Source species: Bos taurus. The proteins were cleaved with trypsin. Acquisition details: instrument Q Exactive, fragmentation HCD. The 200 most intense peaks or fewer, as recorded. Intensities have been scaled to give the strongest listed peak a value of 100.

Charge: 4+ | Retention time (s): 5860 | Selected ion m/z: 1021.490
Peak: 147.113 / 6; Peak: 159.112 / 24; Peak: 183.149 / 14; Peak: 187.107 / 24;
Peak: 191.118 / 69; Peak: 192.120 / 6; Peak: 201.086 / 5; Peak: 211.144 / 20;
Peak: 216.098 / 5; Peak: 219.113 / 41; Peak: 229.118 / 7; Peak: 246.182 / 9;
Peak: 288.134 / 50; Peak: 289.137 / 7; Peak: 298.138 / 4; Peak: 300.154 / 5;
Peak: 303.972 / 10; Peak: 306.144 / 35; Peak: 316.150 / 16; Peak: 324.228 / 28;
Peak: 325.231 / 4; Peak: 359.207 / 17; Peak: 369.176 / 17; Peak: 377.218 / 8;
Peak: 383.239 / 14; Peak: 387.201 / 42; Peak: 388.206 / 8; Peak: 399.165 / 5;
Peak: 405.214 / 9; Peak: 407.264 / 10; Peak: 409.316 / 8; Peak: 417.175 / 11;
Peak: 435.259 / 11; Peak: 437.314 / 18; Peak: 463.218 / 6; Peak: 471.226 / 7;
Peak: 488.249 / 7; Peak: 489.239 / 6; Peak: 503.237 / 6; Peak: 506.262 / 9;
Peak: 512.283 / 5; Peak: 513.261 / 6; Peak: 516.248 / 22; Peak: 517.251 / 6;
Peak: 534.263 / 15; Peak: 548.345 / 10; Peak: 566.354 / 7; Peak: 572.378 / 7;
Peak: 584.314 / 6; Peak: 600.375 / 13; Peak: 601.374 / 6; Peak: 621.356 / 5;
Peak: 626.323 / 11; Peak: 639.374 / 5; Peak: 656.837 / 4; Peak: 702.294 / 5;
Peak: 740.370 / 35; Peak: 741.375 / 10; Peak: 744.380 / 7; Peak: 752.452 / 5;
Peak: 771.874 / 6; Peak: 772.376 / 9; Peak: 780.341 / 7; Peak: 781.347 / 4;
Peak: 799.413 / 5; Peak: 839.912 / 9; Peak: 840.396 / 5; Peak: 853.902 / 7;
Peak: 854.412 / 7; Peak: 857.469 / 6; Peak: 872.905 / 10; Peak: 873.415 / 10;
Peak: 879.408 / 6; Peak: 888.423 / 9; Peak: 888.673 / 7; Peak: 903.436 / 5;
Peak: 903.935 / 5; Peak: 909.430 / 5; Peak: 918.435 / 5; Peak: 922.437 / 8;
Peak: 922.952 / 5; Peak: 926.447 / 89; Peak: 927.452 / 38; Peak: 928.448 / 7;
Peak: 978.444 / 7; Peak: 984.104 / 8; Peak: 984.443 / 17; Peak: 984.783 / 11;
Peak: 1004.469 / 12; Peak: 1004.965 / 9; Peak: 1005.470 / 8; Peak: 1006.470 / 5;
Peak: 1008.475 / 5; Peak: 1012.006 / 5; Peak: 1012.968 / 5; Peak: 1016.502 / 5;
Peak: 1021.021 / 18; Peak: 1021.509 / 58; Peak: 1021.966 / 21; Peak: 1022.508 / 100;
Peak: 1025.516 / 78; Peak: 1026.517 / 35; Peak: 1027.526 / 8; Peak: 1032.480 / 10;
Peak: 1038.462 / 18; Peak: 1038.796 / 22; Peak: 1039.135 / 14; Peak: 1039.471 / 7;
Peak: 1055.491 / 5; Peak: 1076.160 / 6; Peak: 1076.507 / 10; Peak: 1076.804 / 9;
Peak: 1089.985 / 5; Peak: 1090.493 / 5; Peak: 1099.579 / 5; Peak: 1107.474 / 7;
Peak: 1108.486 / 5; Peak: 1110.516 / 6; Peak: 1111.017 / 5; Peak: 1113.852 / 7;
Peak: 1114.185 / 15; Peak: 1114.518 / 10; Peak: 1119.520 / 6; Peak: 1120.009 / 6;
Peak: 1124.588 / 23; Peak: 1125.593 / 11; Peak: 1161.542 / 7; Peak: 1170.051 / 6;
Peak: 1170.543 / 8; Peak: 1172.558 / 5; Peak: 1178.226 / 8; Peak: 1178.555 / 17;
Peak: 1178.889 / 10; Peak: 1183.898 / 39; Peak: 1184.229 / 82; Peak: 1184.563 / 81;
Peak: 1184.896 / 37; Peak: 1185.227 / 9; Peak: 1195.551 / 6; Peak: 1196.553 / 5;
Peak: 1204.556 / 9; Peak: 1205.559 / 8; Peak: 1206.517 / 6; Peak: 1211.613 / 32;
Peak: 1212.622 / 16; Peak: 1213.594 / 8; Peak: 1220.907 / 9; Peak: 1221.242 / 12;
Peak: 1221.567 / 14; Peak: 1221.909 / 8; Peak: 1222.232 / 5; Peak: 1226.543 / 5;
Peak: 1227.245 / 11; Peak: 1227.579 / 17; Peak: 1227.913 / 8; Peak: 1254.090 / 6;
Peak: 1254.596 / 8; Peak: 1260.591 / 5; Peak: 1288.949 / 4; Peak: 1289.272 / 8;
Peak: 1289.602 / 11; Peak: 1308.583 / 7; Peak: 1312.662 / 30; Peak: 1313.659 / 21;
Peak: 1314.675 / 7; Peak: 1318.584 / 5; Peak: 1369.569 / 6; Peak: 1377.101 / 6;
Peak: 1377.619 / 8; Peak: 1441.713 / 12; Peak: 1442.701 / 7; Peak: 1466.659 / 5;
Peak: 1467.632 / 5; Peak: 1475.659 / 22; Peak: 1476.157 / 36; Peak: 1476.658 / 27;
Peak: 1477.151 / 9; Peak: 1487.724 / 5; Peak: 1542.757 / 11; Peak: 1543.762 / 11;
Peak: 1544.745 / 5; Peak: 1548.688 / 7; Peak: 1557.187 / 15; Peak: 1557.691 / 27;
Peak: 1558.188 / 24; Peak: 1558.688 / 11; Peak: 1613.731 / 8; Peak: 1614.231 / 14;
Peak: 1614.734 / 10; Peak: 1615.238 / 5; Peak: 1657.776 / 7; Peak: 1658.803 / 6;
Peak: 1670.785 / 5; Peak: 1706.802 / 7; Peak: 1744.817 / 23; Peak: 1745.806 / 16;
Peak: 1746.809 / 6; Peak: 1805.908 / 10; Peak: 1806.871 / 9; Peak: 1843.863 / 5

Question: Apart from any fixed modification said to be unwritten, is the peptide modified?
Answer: No modifications to list.

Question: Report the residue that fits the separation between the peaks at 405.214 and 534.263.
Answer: The observed gap, 129.049, agrees with the residue mass of glutamate (E), 129.043.

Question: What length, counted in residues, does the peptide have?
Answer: Residues: 36.

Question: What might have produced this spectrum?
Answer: AFSVEPLLIYPTHYTGDDGYVSDTETSVVWNNEHVK, probability 99%

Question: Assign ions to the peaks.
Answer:
147.11: y1
246.18: y2
383.24: y3
512.28: y4
626.32: y5
740.37: y6
926.45: y7
1025.52: y8
513.26: y8^2+
1124.59: y9
1211.61: y10
1312.66: y11
656.84: y11^2+
1441.71: y12
1542.76: y13
771.87: y13^2+
1657.78: y14
1744.82: y15
872.91: y15^2+
1843.86: y16
922.44: y16^2+
1032.48: y18^2+
1089.99: y19^2+
1226.54: y22^2+
1475.66: y26^2+
984.10: y26^3+
1557.19: y27^2+
1038.46: y27^3+
1613.73: y28^2+
1076.16: y28^3+
1113.85: y29^3+
1183.90: y31^3+
1288.95: y34^3+
219.11: b2
306.14: b3
405.21: b4
534.26: b5
744.38: b7
857.47: b8
1170.05: b21^2+
1213.59: b22^2+
909.43: y7-NH3
1008.48: y8-NH3
1466.66: y26-H2O^2+
1548.69: y27-NH3^2+
288.13: b3-H2O
387.20: b4-H2O
516.25: b5-H2O
1204.56: b22-H2O^2+
191.12: a2
377.22: a4
506.26: a5
159.11: internal SV-CO
183.15: internal PL-CO
187.11: internal SV
211.14: internal PL
229.12: internal VE
298.14: internal SVE-H2O
316.15: internal SVE
324.23: internal PLL
437.31: internal PLLI
463.22: internal FSVE
600.38: internal PLLIY
192.12: a2 isotope
289.14: b3-H2O isotope
325.23: internal PLL isotope
388.21: b4-H2O isotope
517.25: b5-H2O isotope
601.37: internal PLLIY isotope
741.38: y6 isotope
772.38: y13^2+ isotope
927.45: y7 isotope
928.45: y7 2nd isotope
984.44: y26^3+ isotope
984.78: y26^3+ 2nd isotope
1026.52: y8 isotope
1027.53: y8 2nd isotope
1038.80: y27^3+ isotope
1039.14: y27^3+ 2nd isotope
1039.47: y27^3+ 3rd isotope
1090.49: y19^2+ isotope
1114.19: y29^3+ isotope
1114.52: y29^3+ 2nd isotope
1125.59: y9 isotope
1184.23: y31^3+ isotope
1184.56: y31^3+ 2nd isotope
1184.90: y31^3+ 3rd isotope
1212.62: y10 isotope
1289.27: y34^3+ isotope
1289.60: y34^3+ 2nd isotope
1313.66: y11 isotope
1476.16: y26^2+ isotope
1476.66: y26^2+ 2nd isotope
1477.15: y26^2+ 3rd isotope
1543.76: y13 isotope
1557.69: y27^2+ isotope
1558.19: y27^2+ 2nd isotope
1558.69: y27^2+ 3rd isotope
1614.23: y28^2+ isotope
1614.73: y28^2+ 2nd isotope
1615.24: y28^2+ 3rd isotope
1745.81: y15 isotope
1746.81: y15 2nd isotope

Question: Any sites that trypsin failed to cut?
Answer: Zero.

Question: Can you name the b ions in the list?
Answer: b2, b3, b4, b5, b7, b8, b21 and b22.

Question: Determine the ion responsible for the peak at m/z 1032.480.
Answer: m/z 1032.480 is identified as y18^2+, representing the last 18 residues (GYVSDTETSVVWNNEHVK), charge 2+.